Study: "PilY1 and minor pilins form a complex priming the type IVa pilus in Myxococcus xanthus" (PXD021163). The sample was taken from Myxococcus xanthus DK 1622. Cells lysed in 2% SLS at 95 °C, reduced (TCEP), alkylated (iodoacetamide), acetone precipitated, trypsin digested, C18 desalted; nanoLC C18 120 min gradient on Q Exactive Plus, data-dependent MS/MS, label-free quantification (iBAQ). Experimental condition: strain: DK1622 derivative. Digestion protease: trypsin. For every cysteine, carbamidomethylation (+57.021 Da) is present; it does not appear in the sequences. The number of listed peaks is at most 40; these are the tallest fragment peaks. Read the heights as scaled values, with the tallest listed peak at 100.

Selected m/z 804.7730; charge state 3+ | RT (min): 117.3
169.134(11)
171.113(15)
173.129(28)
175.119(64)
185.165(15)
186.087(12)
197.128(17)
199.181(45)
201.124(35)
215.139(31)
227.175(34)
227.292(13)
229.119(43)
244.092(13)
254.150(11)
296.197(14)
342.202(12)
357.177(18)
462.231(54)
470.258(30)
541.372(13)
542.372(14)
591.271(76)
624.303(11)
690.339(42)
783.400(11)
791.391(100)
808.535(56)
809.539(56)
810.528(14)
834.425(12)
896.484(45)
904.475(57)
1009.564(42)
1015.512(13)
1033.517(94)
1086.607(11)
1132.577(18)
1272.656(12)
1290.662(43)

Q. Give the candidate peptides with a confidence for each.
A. ILQDINQAIIGTVEITVEGTER, confident, 99%

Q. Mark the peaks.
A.
y1 175.12
y4 462.23
y5 591.27
y6 690.34
y7 791.39
y8 904.48
y9 1033.52
y10 1132.58
y12 1290.66
b2 227.18
b4 470.26
b8 896.48
b9 1009.56
y9-H2O 1015.51
y12-H2O 1272.66
a2 199.18
internal IG 171.11
internal TV-CO 173.13
internal IT-H2O 197.13
internal TV 201.12
internal IT 215.14
internal DI 229.12
internal QD 244.09
internal VEI 342.20
internal LQD 357.18

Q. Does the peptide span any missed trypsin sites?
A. It has none.

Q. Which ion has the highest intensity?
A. The ion observed at m/z 791.391 is y7. It represents the last 7 residues (TVEGTER), charge 1+.